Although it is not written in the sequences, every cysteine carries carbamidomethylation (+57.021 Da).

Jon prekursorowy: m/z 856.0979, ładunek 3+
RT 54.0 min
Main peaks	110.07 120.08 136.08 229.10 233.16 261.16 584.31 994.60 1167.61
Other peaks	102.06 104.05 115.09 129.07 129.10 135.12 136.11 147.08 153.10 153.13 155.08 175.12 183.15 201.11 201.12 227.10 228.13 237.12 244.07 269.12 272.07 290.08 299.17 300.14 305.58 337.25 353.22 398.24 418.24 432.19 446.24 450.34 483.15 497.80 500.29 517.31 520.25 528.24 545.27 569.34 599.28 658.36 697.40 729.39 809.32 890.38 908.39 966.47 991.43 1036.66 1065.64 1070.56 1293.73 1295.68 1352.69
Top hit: ECPEGHVVTYTPMAPGNYLIAIK[Label:13C(6)] - 0.90
Theoretical neutral mass: 2565.2703 Da | Matched intensity: 37% | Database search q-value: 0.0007 | Protein match: Filamin-C (Flnc, Q8VHX6) | Location: 2555-2577 | Taxon: Mus musculus
Annotation: {"a1": 102.06, "imm. M": 104.05, "imm. H": 110.07, "y1-H2O": 135.12, "imm. Y": 136.08, "y1-NH3": 136.11, "y1": 153.13, "internal-PGN": 269.12, "b2-H2O": 272.07, "b2": 290.08, "internal-PMA": 300.14, "y3": 337.25, "internal-PGNY": 432.19, "y4": 450.34, "y9^2": 497.80, "internal-PEGHV": 520.25, "internal-PGNYL": 545.27, "internal-PGNYLI": 658.36, "b7": 809.32, "b8-H2O": 890.38, "b8": 908.39, "b9-H2O": 991.43, "y9": 994.60, "y10": 1065.64, "y12": 1293.73}

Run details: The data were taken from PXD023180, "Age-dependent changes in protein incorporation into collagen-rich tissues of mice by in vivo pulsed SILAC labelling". Species: Mus musculus. Proteolysis: trypsin. Fragmentation: HCD.